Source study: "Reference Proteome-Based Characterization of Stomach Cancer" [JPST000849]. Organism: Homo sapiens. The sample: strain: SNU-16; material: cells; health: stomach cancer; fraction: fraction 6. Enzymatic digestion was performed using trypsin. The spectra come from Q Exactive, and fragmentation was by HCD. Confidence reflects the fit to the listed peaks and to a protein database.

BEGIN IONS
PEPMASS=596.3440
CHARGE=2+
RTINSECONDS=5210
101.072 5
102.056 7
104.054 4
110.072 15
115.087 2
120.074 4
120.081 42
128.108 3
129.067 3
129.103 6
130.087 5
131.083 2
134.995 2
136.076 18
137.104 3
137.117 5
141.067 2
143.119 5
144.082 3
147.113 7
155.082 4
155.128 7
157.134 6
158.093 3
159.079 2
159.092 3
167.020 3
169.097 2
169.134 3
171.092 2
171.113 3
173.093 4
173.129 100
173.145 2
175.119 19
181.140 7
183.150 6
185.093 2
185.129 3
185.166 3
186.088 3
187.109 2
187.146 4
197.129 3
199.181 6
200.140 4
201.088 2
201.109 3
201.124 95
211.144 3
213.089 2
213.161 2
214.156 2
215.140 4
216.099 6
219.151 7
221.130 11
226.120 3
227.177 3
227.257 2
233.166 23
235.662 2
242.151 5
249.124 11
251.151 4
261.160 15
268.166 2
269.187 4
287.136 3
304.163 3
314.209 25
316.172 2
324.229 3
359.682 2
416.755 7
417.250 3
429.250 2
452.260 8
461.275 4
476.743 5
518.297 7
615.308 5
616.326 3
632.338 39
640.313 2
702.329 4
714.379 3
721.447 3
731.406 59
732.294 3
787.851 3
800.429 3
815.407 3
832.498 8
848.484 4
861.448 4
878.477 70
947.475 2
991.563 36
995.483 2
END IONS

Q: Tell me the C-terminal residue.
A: Arginine (R)

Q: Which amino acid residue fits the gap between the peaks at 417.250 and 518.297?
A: Gap 101.047: threonine (T), residue mass 101.048.

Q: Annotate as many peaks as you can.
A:
ion	m/z
y1+ +R	175.119
y2+ +E	304.163
y3+ +L	417.250
y4+ +T	518.297
y5+ +N	632.338
y6+ +V	731.406
y7+ +F	878.477
y8+ +L	991.563
b2+ +SL	201.124
b3+ +L	314.209
b4+ +F	461.275
y1-NH3+	158.093
y2-NH3+	287.136
y5-NH3+	615.308
y6-NH3+	714.379
y7-NH3+	861.448
a2+	173.129
internal-TL-CO	187.146
internal-TL-H2O	197.129
internal-LL-CO	199.181
internal-TL	215.140
internal-NT	216.099
internal-LL	227.177
internal-LF-CO	233.166
internal-LF	261.160
imm. E	102.056
imm. F	120.081

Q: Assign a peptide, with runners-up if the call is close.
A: SLLFVNTLER
Posterior probability: 0.99
Next best: -

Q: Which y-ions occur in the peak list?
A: y1, y2, y3, y4, y5, y6, y7 and y8.

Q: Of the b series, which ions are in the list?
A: b2, b3 and b4.

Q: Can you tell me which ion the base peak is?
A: That's a2+ at m/z 173.129, in other words the first 2 residues (SL), charge 1+, minus CO.